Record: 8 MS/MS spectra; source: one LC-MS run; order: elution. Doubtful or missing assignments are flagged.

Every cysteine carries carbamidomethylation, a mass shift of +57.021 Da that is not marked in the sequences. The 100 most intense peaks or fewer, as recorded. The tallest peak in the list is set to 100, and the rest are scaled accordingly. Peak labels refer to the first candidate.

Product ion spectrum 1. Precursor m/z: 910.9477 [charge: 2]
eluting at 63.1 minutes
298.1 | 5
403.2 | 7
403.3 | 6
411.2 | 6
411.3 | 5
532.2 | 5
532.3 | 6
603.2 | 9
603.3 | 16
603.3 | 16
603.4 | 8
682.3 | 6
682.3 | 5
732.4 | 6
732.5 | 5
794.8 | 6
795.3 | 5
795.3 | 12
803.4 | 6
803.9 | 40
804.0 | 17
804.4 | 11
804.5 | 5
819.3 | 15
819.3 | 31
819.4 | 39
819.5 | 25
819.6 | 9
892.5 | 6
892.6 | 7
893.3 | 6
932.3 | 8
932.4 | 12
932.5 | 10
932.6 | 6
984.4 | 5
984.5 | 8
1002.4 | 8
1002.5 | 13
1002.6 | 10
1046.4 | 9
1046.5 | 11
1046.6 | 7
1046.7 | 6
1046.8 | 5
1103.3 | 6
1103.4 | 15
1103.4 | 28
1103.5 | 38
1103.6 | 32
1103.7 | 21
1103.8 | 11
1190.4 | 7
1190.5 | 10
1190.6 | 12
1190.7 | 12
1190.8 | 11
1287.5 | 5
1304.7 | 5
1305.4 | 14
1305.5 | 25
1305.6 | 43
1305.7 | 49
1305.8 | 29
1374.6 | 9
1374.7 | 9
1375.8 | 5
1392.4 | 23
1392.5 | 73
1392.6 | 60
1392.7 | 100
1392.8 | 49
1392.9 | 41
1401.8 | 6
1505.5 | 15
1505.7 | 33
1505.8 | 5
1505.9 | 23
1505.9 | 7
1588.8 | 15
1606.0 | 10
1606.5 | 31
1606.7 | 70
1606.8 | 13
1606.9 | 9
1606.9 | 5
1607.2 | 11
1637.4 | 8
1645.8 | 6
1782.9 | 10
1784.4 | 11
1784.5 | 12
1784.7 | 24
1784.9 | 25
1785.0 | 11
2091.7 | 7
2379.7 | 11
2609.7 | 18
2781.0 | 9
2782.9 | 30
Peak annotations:
mz,ion
1392.7,y13+
1606.7,y15+
1305.7,y12+
803.9,y15++
819.4,y7+
1103.5,y10+
1505.7,y14+
603.3,y5+
1588.8,y15-H2O+
1002.5,b10+
1190.7,y11+
932.4,y8+
1046.5,y9+
1374.7,y13-H2O+
984.5,b10-H2O+
403.2,y3+
732.4,y6+
532.3,y4+
794.8,y15-H2O++
411.2,b4-H2O+
1401.8,b14-NH3+
1287.5,y12-H2O+
1375.8,y13-H2O+ M+1
298.1,b3-H2O+
Top candidate: TITISN(deam)SGNLSEAEVER, probability 98%

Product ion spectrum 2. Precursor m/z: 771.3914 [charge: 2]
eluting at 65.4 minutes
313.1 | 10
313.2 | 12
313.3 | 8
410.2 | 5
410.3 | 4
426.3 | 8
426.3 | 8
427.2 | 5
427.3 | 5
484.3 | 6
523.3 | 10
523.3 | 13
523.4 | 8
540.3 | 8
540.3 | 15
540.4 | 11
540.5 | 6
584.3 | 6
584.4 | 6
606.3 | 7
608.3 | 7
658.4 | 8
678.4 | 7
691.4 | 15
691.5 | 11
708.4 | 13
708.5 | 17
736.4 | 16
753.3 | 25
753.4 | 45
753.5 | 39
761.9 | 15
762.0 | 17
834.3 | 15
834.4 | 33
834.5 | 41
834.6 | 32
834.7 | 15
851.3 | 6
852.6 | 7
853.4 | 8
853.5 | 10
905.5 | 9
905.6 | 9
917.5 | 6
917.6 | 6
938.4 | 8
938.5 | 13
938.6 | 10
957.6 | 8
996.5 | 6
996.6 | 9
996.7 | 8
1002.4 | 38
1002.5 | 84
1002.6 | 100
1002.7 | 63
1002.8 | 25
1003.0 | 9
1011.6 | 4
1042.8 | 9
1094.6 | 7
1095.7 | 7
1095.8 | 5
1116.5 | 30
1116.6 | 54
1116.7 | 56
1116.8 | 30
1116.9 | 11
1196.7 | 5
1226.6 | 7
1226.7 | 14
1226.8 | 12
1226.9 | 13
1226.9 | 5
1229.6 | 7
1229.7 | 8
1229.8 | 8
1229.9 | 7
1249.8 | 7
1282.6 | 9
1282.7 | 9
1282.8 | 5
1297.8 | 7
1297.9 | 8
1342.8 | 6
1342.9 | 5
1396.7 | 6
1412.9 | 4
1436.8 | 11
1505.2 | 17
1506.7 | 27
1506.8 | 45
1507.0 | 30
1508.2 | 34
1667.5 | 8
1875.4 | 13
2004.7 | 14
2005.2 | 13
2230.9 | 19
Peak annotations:
mz,ion
1002.6,y9+
1116.7,y10+
834.5,y7+
708.5,b7+
540.3,b5+
691.4,b7-NH3+
523.3,b5-NH3+
313.2,b3+
905.5,y8+
426.3,b4+
1229.8,y11+
608.3,y5+
917.6,b9-NH3+
1342.8,y12+
1196.7,b11+
Top candidate: AQLINPAPEFN(deam)GNR, probability 85%

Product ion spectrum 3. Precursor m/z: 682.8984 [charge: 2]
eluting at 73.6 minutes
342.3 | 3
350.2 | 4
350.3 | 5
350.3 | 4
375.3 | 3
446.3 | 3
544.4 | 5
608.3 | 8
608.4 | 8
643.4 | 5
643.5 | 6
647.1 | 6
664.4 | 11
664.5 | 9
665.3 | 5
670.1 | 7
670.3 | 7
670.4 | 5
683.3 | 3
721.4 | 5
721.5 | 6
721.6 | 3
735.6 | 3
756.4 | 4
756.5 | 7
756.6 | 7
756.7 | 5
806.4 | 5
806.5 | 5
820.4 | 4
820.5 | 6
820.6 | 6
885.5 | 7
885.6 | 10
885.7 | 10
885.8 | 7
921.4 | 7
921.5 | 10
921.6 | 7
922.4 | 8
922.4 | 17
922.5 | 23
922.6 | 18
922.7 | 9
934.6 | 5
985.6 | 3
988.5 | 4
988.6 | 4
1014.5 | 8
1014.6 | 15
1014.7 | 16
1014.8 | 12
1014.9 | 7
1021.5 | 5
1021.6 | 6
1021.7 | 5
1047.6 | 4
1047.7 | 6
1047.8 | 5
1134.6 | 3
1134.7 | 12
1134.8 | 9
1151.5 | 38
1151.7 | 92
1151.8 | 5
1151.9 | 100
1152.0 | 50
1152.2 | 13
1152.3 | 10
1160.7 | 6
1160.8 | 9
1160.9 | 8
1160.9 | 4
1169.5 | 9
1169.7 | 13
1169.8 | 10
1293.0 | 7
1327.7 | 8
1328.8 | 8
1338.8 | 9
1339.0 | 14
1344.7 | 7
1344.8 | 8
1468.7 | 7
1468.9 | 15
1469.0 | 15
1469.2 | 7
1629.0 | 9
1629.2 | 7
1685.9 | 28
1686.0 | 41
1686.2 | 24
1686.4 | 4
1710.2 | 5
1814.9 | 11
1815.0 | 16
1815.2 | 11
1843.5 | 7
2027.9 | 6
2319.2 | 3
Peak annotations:
mz,ion
1151.9,y10+
1014.7,y9+
1134.7,y10-NH3+
885.6,y8+
1160.8,b10+
608.3,b5+
756.5,y7+
643.5,y6+
1047.7,b9+
820.6,b7+
721.5,b6+
544.4,y5+
350.3,b3+
934.6,b8+
Top candidate: IVHEELVNILGK at M+1, probability 90%

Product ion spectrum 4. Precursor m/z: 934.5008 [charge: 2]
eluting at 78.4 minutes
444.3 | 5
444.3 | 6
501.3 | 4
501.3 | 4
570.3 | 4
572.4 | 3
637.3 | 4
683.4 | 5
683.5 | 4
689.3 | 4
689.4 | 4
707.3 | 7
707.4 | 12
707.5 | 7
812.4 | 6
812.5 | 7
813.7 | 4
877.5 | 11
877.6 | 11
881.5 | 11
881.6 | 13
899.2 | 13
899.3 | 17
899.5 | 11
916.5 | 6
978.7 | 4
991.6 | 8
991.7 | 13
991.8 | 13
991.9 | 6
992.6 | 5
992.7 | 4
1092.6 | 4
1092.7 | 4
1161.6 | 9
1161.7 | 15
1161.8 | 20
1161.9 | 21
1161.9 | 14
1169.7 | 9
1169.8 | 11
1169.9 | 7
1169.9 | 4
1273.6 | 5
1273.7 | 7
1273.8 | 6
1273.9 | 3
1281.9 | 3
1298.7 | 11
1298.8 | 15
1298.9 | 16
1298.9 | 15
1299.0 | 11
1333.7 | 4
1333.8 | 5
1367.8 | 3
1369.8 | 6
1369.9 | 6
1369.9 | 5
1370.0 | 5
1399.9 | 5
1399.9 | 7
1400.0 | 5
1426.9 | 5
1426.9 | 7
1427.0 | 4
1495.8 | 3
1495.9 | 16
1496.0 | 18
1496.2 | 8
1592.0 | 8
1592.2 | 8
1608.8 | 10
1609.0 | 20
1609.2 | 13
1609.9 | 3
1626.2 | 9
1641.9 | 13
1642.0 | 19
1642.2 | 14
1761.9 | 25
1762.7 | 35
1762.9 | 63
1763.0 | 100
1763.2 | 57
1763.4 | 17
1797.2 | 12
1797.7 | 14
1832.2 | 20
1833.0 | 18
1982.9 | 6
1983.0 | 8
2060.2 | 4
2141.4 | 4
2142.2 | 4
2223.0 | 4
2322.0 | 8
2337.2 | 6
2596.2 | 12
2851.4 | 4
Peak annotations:
mz,ion
1161.9,y10+
1609.0,b14+
1642.0,y14+
1496.0,b13+
1298.9,y11+
991.7,y8+
707.4,b6+
877.5,b8+
1592.0,b14-NH3+
1399.9,y12+
570.3,b5+
1092.6,b10+
501.3,y4+
689.3,b6-H2O+
978.7,b9+
1281.9,y11-NH3+
1367.8,b12+
Top candidate: PEIETHGITNQFQLIK, probability 90%

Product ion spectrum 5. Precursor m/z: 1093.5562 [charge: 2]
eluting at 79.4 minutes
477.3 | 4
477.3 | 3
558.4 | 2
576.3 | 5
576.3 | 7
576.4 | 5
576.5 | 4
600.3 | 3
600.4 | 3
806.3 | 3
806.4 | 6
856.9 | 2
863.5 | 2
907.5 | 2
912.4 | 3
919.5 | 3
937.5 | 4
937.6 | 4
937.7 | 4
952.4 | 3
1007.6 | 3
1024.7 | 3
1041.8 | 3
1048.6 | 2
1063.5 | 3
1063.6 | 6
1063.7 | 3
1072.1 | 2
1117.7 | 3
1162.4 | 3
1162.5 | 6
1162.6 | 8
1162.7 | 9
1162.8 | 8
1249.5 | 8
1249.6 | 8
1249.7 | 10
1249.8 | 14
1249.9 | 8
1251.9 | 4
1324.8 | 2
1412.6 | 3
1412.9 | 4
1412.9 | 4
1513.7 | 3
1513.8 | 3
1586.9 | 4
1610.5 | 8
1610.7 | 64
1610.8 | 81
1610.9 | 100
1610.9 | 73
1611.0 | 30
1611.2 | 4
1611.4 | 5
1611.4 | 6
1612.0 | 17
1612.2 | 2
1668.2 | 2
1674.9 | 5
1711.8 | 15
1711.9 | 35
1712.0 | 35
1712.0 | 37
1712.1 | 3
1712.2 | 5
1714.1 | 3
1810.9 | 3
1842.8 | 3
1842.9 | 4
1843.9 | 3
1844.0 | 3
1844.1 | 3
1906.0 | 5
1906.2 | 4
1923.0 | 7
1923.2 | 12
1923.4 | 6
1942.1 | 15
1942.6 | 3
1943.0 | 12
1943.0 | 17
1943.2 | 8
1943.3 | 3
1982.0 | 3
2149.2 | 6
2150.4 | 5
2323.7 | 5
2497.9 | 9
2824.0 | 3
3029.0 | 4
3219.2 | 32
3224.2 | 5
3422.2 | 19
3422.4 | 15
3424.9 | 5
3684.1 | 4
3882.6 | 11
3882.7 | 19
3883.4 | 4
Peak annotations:
mz,ion
1610.9,y16+
1712.0,y17+
1249.8,y13+
1162.7,y12+
576.3,b5+
1063.6,b10-H2O+
1906.0,y19-H2O+
937.7,b8+
1412.9,y14+
1586.9,b15+
600.4,y6+
1513.8,y15+
1844.1,b18+
1810.9,y18+
919.5,b8-H2O+
1024.7,b9+
1007.6,b9-NH3+
1324.8,b13+
1048.6,y10+
558.4,b5-H2O+
Top candidate: YVLVTPTYSGGGEYVEGAVPK, probability 90%

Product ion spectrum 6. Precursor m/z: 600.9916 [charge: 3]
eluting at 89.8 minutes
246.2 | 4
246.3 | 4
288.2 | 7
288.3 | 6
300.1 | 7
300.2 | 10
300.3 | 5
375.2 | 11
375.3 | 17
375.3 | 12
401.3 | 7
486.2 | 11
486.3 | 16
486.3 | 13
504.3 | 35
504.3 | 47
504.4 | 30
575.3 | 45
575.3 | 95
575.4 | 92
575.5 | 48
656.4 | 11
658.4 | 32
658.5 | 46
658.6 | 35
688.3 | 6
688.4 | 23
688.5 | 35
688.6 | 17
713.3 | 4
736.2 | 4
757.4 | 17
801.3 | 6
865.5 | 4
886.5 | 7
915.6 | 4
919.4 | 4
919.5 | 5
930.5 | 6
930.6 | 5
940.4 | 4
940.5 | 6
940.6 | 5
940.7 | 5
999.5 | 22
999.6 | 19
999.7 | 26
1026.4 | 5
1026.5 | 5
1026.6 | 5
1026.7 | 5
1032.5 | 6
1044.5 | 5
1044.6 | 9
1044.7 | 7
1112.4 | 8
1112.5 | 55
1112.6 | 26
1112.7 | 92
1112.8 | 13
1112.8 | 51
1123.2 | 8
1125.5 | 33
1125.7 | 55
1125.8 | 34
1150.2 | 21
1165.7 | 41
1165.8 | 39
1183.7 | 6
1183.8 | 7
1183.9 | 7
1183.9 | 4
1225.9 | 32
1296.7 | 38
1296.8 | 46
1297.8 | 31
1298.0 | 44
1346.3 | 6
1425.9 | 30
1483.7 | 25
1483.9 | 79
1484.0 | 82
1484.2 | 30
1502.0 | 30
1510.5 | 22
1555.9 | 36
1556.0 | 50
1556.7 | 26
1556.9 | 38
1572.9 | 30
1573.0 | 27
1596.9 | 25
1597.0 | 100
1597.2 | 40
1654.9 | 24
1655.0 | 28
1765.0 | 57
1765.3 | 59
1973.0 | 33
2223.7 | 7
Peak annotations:
mz,ion
1556.0,b16+
658.5,y6+
1502.0,y15+
1655.0,b17+
757.4,b8+ or y7+
486.3,b5+
656.4,b7+
300.2,b3+
1044.6,b11+ or y10+
886.5,b9+
865.5,y17++
246.2,y2+
915.6,y9+
Top candidate: ADIGEGLTEGTVAEVLVK, probability 80%

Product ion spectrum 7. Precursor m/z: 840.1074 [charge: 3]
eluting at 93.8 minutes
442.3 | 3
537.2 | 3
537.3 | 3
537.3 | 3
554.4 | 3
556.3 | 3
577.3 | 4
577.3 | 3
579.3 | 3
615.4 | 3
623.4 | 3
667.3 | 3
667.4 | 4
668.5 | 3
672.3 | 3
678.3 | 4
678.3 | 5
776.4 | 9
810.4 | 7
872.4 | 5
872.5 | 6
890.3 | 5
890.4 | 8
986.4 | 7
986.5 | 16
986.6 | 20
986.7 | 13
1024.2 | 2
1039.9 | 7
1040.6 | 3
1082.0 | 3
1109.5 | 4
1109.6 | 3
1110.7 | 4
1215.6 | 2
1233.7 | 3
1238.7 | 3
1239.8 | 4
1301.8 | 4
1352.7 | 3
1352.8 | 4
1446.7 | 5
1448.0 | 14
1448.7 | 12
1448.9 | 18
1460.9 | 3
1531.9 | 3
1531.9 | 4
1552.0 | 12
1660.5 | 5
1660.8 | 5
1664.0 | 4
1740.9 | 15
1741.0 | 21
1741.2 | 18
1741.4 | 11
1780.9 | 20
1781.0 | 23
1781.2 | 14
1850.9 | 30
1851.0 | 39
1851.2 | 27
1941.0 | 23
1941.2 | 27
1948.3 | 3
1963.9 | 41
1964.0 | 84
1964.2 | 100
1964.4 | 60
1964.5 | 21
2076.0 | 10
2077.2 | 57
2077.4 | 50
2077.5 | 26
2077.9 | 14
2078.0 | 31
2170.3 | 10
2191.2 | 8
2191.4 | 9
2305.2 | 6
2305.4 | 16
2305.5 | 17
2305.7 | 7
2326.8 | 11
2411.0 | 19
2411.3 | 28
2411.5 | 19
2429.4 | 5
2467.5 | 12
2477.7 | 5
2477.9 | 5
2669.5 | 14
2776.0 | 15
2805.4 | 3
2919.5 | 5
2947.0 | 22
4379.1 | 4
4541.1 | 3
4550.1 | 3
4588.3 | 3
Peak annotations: none
Top candidate: unknown

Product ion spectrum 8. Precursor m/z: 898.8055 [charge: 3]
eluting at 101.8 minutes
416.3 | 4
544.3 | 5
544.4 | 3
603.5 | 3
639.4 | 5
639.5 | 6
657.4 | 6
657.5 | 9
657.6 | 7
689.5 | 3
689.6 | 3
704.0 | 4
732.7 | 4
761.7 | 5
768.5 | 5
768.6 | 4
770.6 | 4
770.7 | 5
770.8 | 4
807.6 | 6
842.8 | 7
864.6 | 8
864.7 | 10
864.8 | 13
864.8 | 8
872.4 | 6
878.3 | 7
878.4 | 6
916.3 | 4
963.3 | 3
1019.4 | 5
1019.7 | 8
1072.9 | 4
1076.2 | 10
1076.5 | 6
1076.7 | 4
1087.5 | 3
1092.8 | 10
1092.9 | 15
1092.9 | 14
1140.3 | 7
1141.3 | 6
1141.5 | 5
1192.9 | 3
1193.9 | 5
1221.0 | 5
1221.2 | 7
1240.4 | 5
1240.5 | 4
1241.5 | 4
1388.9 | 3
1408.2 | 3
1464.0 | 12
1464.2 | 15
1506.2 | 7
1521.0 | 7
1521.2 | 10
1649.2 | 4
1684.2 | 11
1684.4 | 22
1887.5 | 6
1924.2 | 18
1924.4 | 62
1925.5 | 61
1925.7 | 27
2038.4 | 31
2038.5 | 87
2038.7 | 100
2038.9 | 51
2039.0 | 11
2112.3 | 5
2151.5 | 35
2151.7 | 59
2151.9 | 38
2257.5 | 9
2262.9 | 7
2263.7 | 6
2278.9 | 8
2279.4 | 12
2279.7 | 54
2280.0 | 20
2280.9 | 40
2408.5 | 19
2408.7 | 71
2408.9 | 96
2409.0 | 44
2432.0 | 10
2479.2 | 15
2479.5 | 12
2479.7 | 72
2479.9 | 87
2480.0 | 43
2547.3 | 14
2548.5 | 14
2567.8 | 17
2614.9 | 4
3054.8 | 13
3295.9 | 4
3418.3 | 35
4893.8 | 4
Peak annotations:
mz,ion
2038.5,y18+
2479.7,y22+
2408.7,y21+
2279.7,y20+
2151.5,y19+
1092.9,y9+
1464.2,y13+
2548.5,b23+
1684.2,y15+
1076.2,y19++
1521.2,y14+
657.5,b6+
1019.7,y18++
1140.3,y20++
842.8,y15++
639.5,b6-H2O+
1221.0,y10+
770.7,b7+
1240.4,y22++
544.3,b5+
732.7,y13++
1388.9,y12-H2O+
963.3,y17++
Top candidate: NTAEQIIIQYGGSVKPSN(deam)IQEYLK, probability 40%; or NTAEQIIIQYGGSVKPSNIQ(deam)EYLK, probability 30%
These differ only in where the modification sits.

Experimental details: Species in the dataset: Mycoplasmoides genitalium G37 and Mycoplasma mycoides subsp. capri str. GM12. The study tests whether the surface protein hexosylation system, which uses hexoses cleaved from exogenous oligosaccharides, is conserved in minimal-genome mycoplasmas, including the synthetic minimal bacterium JCVI-Syn3A. Membrane-enriched proteins were digested and analysed by LC-MS/MS to find hexosylated peptides and sites. Recorded for this sample: strain: JCVI-Syn3A; material: membrane-enriched cell fraction; genotype: synthetic minimal genome; medium: SP4 medium with 3 mg/mL maltose; time: stationary phase; extract: trypsin/Lys-C digest, C18 cleanup. Digestion protease: trypsin. The instrument in this experiment was LTQ Orbitrap Velos Pro. Fragments were measured at unit resolution, so match them within 0.5 m/z.